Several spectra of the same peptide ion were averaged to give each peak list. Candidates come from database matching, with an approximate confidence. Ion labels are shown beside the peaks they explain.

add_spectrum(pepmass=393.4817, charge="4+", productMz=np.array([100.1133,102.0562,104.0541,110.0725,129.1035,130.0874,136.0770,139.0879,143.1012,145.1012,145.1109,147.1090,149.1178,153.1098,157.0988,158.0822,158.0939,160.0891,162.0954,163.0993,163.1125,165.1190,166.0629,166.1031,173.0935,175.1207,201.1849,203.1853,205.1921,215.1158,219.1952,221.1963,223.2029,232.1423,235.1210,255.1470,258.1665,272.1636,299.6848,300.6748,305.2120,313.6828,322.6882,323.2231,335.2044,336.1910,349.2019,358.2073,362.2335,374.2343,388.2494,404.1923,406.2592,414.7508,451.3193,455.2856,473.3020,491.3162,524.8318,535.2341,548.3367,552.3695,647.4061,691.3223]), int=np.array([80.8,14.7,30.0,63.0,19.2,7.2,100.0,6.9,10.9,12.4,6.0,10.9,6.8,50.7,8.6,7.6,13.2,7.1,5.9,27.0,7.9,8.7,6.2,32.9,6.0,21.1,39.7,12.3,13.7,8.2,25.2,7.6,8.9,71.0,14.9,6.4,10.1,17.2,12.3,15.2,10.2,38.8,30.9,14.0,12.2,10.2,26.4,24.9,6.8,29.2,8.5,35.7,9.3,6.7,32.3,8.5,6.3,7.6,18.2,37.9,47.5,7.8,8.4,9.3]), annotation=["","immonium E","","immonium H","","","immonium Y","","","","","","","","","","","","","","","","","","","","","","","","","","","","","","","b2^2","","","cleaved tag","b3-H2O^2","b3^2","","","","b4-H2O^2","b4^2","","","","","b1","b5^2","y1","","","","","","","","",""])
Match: [iTRAQ8plex]-THTALEYK[iTRAQ8plex], 0.99
Elemental formula: C57[13C]14H115N17[15N]2O20
Calculated mass: 1569.8976 Da
Share of listed intensity explained: 29%
From protein: tRNA-2-methylthio-N(6)-dimethylallyladenosine synthase (miaB, P0AEI1)
Position in protein: 280-287

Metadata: Taxonomy: Escherichia coli. The fragments were produced by HCD.